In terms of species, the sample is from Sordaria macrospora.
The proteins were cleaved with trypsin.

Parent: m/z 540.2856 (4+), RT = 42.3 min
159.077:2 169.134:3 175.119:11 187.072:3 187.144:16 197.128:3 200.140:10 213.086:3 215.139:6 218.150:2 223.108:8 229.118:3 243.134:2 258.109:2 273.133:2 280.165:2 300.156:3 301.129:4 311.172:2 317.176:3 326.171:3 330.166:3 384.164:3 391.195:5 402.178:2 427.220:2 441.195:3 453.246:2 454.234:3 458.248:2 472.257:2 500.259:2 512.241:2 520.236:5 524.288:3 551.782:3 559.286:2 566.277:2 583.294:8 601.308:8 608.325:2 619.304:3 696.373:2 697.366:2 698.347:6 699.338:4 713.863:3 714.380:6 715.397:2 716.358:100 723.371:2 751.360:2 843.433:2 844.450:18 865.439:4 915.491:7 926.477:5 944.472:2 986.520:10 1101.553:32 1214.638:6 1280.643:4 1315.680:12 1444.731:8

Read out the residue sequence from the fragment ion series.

Precursor: m/z 540.2856; charge: 4+; neutral mass: 2157.113 Da.

Here is the y series, read from the C-terminus and starting from water plus a proton (19.018):
y1 175.119: +156.101 = R
y3 391.195: +216.076 = perhaps D + T, or E + S (order unknown)
y4 520.236: +129.041 = E
y5 619.304: +99.068 = V
y6 716.358: +97.054 = P
y7 844.450: +128.092 = K
y8 915.491: +71.041 = A
y9 986.520: +71.029 = A
y10 1101.553: +115.033 = D
y11 1214.638: +113.085 = L/I
y12 1315.680: +101.042 = T
y13 1444.731: +129.051 = E
Difference between MH+ and the last y ion: 713.39 = an unresolved gap

From the N-terminus, the b series, with one proton (1.007) as its origin:
b2 200.140: +199.133 = perhaps A + K (order unknown)
b4 500.259: +300.119 = perhaps H + Y, or N + W (order unknown)
b5 601.308: +101.049 = T
b7 843.433: +242.125 = perhaps E + L/I, or K + N (order unknown)
b8 944.472: +101.039 = T

Across the two ladders, b 601.308 to the complement of y 1444.731: 113.09 = L/I

Result: <gap 199.133><gap 300.119>TLETLDAAKPVE<gap 216.076>R, incomplete where a mass is shown. Leu and Ile weigh the same, so both are written L.

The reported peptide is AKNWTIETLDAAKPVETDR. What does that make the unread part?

AK weighs 199.132, for the gap of 199.133.
NW weighs 300.122, for the gap of 300.119.
TD weighs 216.075, for the gap of 216.076.
Peptide mass: 2157.107 Da (calculated).

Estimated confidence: 0.99
Annotation:
ion	m/z
y(6)	716.358
y(10)	1101.553
y(7)	844.450
int TI-28	187.144
y(12)	1315.680
y(1)	175.119
b(2)	200.140
y(9)	986.520
y(13)	1444.731
b(5)	601.308
b(5)-18	583.294
y(8)	915.491
y(6)-18	698.347
int TI	215.139
y(11)	1214.638
y(4)	520.236
y(3)	391.195
b(8)-18	926.477
int NW	301.129
y(6)-17	699.338
y(5)	619.304
int DA	187.072
int PVE	326.171
int PV-28	169.134
int LDA	300.156
int LD	229.118
int PV	197.128
y(13)-18^2	713.863
int NWT-18	384.164
int TLD	330.166
y(8)^2	458.248
b(6)-17	697.366
int NW-28	273.133
y(18)^3	696.373
int DA-28	159.077
b(7)	843.433
b(8)	944.472
int IE	243.134
int PVET	427.220
int DAA	258.109
b(4)	500.259
int NWT	402.178